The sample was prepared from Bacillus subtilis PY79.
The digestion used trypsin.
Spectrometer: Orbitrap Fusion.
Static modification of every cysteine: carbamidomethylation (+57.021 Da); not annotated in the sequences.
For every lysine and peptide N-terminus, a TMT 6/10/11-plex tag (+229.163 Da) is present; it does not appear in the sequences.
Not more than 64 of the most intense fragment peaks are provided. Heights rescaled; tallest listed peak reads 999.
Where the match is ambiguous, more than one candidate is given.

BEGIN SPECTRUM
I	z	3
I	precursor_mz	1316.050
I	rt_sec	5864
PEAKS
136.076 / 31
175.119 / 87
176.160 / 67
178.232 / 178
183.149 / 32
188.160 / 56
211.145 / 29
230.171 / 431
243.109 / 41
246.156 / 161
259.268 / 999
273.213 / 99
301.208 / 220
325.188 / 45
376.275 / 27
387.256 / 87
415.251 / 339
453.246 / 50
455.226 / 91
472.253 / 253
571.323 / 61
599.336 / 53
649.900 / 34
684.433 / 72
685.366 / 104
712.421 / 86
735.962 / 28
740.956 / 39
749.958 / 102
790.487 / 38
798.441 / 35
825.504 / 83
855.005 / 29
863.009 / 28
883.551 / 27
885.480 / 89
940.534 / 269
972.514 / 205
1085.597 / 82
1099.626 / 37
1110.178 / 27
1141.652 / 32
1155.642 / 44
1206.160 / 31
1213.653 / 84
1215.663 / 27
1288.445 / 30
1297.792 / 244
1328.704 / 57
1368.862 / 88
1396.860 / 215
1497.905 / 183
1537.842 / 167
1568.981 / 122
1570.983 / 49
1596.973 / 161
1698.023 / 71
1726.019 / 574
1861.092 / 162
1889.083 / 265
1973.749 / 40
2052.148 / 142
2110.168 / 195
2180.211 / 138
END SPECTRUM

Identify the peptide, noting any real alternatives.
#1 ANPSLLDKVTVEYYGAQTPLNQLSSINVPEAR (99%)

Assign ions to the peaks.
b12	1726.019
tag ion	230.171
b2	415.251
b7	940.534
b13	1889.083
y4	472.253
b8	1297.792
b1	301.208
b9	1396.860
y9	972.514
b10	1497.905
y14	1537.842
a13	1861.092
y2	246.156
b11	1596.973
b14	2052.148
b16	2180.211
a11	1568.981
y6	685.366
a1	273.213
y4-NH3	455.226
y8	885.480
a9	1368.862
y1	175.119
a2	387.256
b5	712.421
y11	1213.653
b6	825.504
y10	1085.597
a12	1698.023
y5	571.323
b4	599.336
int(PLNQ)	453.246
int(PLN)	325.188
int(NQ)	243.109
int(PL-CO)	183.149
imm. Y	136.076
b12-NH3++	855.005
int(PL)	211.145
int(PSLLDK)	883.551

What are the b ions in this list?
b1, b2, b4, b5, b6, b7, b8, b9, b10, b11, b12, b13, b14 and b16.

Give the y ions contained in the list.
y1, y2, y4, y5, y6, y8, y9, y10, y11 and y14.

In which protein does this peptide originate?
Ribosome-recycling factor (frr, P81101), residues 32 to 63.